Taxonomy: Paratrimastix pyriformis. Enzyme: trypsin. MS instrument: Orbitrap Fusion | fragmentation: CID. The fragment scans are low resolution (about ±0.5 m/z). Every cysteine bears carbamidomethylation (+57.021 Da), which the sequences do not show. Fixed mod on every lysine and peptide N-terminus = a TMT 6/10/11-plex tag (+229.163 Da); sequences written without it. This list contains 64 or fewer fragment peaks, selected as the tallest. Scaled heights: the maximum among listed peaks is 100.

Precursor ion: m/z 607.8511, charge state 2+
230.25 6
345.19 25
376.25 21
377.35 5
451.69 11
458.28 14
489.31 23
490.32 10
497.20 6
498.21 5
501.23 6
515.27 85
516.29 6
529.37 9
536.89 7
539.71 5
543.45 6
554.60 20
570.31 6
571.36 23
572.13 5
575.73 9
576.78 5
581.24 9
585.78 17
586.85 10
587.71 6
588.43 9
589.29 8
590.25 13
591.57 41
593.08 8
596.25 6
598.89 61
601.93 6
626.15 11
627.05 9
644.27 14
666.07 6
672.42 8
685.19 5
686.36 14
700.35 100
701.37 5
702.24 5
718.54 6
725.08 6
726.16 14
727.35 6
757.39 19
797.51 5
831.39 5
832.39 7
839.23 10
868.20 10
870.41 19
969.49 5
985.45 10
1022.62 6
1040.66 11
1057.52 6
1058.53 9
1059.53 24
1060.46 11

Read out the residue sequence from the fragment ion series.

For the precursor at m/z 607.8511 in charge state 2+, the neutral mass is 1213.688 Da.

We read the y series from the C-terminus, starting from water plus a proton (19.018):
y? 515.27: +496.25 = an unresolved gap
y? 644.27: +129.00 = E
y? 757.39: +113.12 = L/I
y? 870.41: +113.02 = L/I
The last y ion falls 344.28 short of MH+, which corresponds to D with the terminal +229.16

b-ion ladder, read starting at the N-terminus, from a single proton (1.007):
b1 345.19: +344.18 = D with the terminal +229.16
b2 458.28: +113.09 = L/I
b3 571.36: +113.08 = L/I
b4 700.35: +128.99 = E
b5 797.51: +97.16 = P
b7 969.49: +171.98 = possibly A + T, or D + G (order not shown)
b8 1040.66: +71.17 = A
How far from the last b ion to MH+ minus water? 156.02 = R

Combined: DLLEP<gap 171.98>AR. These steps give only the mass of each gap. L stands for leucine or isoleucine, which have the same mass.

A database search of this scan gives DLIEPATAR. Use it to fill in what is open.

171.98 = AT (calculated 172.085)
Total: 1213.687 Da calculated, 1213.688 Da from the precursor.

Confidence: very high, 99%
Interpreted peaks:
700.35: b4
515.27: y5
598.89: precursor-H2O 2+
345.19: b1
571.36: b3
870.41: y8
757.39: y7
458.28: b2
644.27: y6
1040.66: b8
672.42: a4
497.20: y5-H2O
1022.62: b8-H2O
543.45: a3
516.29: y5 isotope
969.49: b7
701.37: b4 isotope
797.51: b5